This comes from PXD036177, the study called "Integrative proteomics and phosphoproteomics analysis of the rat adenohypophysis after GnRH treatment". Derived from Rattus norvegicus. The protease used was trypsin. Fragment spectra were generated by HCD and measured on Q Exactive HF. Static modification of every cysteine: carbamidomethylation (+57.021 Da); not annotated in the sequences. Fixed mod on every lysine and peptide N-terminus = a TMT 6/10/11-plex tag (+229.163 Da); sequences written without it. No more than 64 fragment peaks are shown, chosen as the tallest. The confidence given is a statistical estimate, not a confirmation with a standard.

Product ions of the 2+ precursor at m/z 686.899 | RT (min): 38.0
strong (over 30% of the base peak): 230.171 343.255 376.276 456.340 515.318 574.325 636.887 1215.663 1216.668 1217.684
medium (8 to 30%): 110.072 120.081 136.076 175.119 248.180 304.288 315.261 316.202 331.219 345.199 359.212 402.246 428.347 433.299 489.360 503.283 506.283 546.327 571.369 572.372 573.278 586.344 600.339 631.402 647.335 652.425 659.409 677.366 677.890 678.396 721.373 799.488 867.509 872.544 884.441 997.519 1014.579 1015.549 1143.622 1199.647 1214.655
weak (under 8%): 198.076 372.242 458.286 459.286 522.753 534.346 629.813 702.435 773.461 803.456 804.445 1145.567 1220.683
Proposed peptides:
* Q[Deamidated]FSQYIK (0.98)
Modified residues: deamidation on Q1; Molecular formula: C59[13C]8H103N11[15N]2O17; Matched intensity: 27%; Bonds covered: 5 of 6; Observed mass: 1371.783 Da; Residues the ladder does not order: S3-Q4
Fragment ions: imm(F) 120.081; imm(Y) 136.076; cleaved tag 230.171; a1 331.219; b1 359.212; y1 376.276; y2 489.360; b2 506.283; y3 652.425; prec-H2O++ 677.890; prec-NH3++ 678.396; b4 721.373; y5 867.509; b5 884.441; b6 997.519; y6 1014.579